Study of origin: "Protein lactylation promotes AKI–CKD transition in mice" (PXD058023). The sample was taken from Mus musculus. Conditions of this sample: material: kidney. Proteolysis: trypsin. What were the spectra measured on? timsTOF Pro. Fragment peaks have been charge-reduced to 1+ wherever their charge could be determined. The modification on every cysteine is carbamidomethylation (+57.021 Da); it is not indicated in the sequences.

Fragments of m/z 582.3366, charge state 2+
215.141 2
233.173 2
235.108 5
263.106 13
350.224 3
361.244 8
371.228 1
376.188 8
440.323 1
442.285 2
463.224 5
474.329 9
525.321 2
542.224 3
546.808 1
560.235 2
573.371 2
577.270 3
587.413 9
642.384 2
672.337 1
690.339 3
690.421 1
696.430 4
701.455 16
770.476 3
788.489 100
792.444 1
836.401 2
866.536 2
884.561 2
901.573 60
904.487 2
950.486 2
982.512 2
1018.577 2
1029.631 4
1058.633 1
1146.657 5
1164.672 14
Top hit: DFISNLLK[+86.0368]K (high, 85%); or DFISNLLKK[+86.0368] (very low, 5%)
Molecular formula: C54H90N12O16 | Error: -1.0 ppm | Share of listed intensity explained: 81% | Measured neutral mass: 1162.659 Da | Residues the ladder does not order: D1-F2, K8-K9
Explained peaks under the best match: 235.108 a2, 263.106 b2, 361.244 y2, 376.188 b3, 442.285 y7-H2O^2, 463.224 b4, 474.329 y3, 560.235 b5-NH3, 577.270 b5, 587.413 y4, 672.337 b6-H2O, 690.339 b6, 701.455 y5, 770.476 y6-H2O, 788.489 y6, 884.561 y7-NH3, 901.573 y7